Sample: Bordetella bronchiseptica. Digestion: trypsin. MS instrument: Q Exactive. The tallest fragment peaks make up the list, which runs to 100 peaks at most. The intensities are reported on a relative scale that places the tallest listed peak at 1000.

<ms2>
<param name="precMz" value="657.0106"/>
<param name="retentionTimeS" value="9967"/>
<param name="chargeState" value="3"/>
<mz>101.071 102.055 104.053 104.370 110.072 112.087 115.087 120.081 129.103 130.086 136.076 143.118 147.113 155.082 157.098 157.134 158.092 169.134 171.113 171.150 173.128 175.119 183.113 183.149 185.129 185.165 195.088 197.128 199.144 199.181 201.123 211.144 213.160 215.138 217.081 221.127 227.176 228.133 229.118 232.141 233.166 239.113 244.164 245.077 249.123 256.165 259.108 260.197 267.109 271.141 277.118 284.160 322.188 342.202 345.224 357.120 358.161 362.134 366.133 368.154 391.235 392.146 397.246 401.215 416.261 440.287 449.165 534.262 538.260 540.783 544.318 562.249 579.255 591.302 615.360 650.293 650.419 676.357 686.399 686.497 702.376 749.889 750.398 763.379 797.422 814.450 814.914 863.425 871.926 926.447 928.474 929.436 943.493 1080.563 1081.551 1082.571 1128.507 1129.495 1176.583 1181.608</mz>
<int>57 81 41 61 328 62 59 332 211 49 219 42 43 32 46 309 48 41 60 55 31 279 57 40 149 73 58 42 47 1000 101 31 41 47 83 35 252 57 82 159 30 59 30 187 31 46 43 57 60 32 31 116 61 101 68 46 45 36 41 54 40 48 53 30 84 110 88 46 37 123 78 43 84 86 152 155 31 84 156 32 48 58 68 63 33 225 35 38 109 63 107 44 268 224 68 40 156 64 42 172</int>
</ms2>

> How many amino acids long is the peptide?
Peptide length = 18 residues.

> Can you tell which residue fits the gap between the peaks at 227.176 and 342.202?
Spacing 115.026 -> aspartate (D), residue mass 115.027.

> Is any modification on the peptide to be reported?
Negative.

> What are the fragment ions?
y1 +R = 175.119 | y2 +G = 232.141 | y3 +I = 345.224 | y4 +A = 416.261 | y5 +Q = 544.318 | y6 +A = 615.360 | y7 +A = 686.399 | y8 +Q = 814.450 | y9 +E = 943.493 | y10 +H = 1080.563 | y10++ = 540.783 | y11 +T = 1181.608 | y11++ = 591.302 | y13++ +GL = 676.357 | y14++ +F = 749.889 | y16++ +DE = 871.926 | y17++ +L = 928.474 | b2 +LL = 227.176 | b3 +D = 342.202 | y1-NH3 = 158.092 | y8-NH3 = 797.422 | y16-NH3++ = 863.425 | a2 = 199.181 | internal GL-CO = 143.118 | internal AI-CO = 157.134 | internal GL = 171.113 | internal AI = 185.129 | internal LT-H2O = 197.128 | internal LD-CO = 201.123 | internal LT = 215.138 | internal DE-CO = 217.081 | internal LD = 229.118 | internal TH = 239.113 | internal DE = 245.077 | internal EF-CO = 249.123 | internal EF-H2O = 259.108 | internal HE = 267.109 | internal QAA = 271.141 | internal EF = 277.118 | internal LDE = 358.161 | internal THE = 368.154 | internal DEF = 392.146 | internal DEFG = 449.165 | Q immonium = 101.071 | E immonium = 102.055 | H immonium = 110.072 | R-NH3 immonium = 112.087 | F immonium = 120.081 | y14++ isotope = 750.398

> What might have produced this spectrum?
#1 LLDEFGLTHEQAAQAIGR - near certain

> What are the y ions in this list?
y1, y2, y3, y4, y5, y6, y7, y8, y9, y10, y11, y13, y14, y16 and y17.

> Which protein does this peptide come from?
ParB-like protein (L490_4851, A0ABR4RFP8), residues 150 to 167.

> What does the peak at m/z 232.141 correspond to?
Ion y2 is the peak at m/z 232.141: the last 2 residues (GR), charge 1+.